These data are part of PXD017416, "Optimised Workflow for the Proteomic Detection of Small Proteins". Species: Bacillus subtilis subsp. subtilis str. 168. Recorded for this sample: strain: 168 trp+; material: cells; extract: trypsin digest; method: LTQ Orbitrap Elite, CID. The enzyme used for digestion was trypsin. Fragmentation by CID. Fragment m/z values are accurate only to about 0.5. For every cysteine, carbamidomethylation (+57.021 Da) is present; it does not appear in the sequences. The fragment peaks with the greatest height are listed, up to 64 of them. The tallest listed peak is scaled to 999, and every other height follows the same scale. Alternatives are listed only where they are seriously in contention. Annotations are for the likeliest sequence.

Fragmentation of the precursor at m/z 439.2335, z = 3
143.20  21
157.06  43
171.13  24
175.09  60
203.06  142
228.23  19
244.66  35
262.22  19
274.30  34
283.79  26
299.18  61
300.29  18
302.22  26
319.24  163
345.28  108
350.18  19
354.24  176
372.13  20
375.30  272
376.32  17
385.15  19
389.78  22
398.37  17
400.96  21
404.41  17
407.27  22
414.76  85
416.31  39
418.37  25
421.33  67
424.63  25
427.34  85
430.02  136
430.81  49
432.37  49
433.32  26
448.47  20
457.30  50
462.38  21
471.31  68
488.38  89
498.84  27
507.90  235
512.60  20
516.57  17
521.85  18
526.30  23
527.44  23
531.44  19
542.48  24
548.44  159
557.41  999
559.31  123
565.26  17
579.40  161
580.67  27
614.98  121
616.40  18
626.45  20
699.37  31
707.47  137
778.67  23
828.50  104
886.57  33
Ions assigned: 203.06: b2 | 244.66: y4²⁺ | 274.30: y2 | 302.22: b3 | 375.30: y3 | 376.32: y3+i | 414.76: b8²⁺ | 488.38: y4 | 498.84: y9-H2O²⁺ | 507.90: y9²⁺ | 548.44: y10-H2O²⁺ | 557.41: y10²⁺ | 614.98: y11²⁺ | 699.37: b7 | 828.50: b8 | 886.57: y8
Match: SDVKPGDELTVR
ID confidence: 0.99
Also possible: none
Calculated mass: 1314.6779 Da
Precursor mass error: +0.6 ppm
Share of listed intensity explained: 52%
Bonds covered: 8 of 11
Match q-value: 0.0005
Protein's organism: Bacillus subtilis
Residues whose order the peaks leave open: P5-D7, V11-R12